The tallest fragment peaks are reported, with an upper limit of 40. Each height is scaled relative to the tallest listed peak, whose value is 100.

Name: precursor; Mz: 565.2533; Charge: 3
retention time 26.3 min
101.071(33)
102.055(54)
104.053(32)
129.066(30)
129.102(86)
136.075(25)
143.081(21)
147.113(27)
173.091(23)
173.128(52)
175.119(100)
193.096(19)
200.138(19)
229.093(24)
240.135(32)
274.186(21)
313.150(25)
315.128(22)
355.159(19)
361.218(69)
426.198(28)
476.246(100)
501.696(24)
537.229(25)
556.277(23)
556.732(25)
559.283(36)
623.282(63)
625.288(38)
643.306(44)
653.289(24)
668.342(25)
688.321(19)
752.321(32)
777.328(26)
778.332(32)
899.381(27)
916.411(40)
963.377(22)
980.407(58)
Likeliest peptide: EKDAQAAGGNEM[Oxidation]DSVR (99%)
PTMs: oxidation on M12
Monoisotopic mass: 1692.7373 Da
Intensity explained: 67%
Backbone bonds with an ion: 8 of 15
Order not shown by the fragments: E1-A6, G8-N10
Labelled peaks: 101.071: imm(Q); 102.055: a(1); 104.053: imm(M); 129.066: AG internal; 143.081: AA internal; 175.119: y(1); 229.093: GGN internal; 240.135: b(2)-H2O; 274.186: y(2); 313.150: b(6)-H2O++; 315.128: DAQ internal; 355.159: b(3)-H2O; 361.218: y(3); 426.198: b(4)-H2O; 476.246: y(4); 559.283: y(5)-CH4SO; 623.282: y(5); 625.288: b(6)-H2O; 643.306: b(6); 688.321: y(6)-CH4SO; 752.321: y(6); 916.411: y(9)-CH4SO; 963.377: y(9)-NH3; 980.407: y(9)

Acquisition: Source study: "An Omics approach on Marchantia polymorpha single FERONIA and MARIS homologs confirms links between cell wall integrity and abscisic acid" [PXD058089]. Species of origin: Marchantia polymorpha. Conditions of this sample: run type: fraction series; material: thallus with rhizoids; pooled conditions: Tak-1, Tak-2, Mpfer-1, Mpmri-1; extract: strong cation exchange fractionation; fraction: SCX fraction 5. The protease here was trypsin. For these measurements the instrument was Q Exactive Plus and fragmentation was done by HCD.